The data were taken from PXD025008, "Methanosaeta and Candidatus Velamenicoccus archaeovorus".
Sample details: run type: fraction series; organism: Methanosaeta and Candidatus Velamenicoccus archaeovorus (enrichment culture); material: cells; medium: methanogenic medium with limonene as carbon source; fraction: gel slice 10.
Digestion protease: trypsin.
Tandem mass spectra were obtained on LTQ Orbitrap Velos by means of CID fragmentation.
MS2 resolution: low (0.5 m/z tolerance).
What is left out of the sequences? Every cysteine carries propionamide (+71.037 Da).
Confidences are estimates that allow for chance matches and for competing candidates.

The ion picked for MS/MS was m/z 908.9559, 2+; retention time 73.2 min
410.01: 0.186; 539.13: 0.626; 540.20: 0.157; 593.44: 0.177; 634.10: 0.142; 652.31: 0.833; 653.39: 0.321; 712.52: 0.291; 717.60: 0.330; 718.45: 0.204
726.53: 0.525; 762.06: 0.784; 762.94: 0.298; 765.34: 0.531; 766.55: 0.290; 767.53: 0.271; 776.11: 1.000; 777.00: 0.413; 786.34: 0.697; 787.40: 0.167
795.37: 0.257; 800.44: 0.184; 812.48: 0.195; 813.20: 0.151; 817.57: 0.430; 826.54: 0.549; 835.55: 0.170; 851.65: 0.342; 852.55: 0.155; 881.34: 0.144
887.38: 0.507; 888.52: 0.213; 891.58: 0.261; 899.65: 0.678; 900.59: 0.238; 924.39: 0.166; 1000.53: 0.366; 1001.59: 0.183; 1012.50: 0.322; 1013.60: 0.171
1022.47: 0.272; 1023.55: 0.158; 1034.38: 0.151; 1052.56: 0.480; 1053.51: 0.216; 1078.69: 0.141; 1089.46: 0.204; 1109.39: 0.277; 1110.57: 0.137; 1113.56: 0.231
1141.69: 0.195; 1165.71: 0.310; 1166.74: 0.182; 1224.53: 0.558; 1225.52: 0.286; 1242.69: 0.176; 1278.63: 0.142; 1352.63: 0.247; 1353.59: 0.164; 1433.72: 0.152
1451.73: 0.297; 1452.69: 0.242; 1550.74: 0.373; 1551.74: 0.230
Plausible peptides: {"DMYEIIKESDKVVTF": "99%"}
Chemical formula: C82H129N17O27S
Intensity explained: 60%
Cleavages seen: 14 of 14
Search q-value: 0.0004
Assignments: 593.44 [y5], 795.37 [y7], 924.39 [y8], 1052.56 [y9], 1165.71 [y10], 1278.63 [y11], 786.34 [y13^2], 851.65 [y14^2], 410.01 [b3], 539.13 [b4], 652.31 [b5], 765.34 [b6], 1022.47 [b8], 1109.39 [b9], 1224.53 [b10], 1352.63 [b11], 1451.73 [b12], 726.53 [b12^2], 1550.74 [b13], 776.11 [b13^2], 826.54 [b14^2], 1433.72 [b12-H2O], 899.65 [parent-H2O^2], 540.20 [b4 13C], 653.39 [b5 13C], 1023.55 [b8 13C], 1053.51 [y9 13C], 1110.57 [b9 13C], 1166.74 [y10 13C], 1225.52 [b10 13C], 1353.59 [b11 13C], 1452.69 [b12 13C], 1551.74 [b13 13C]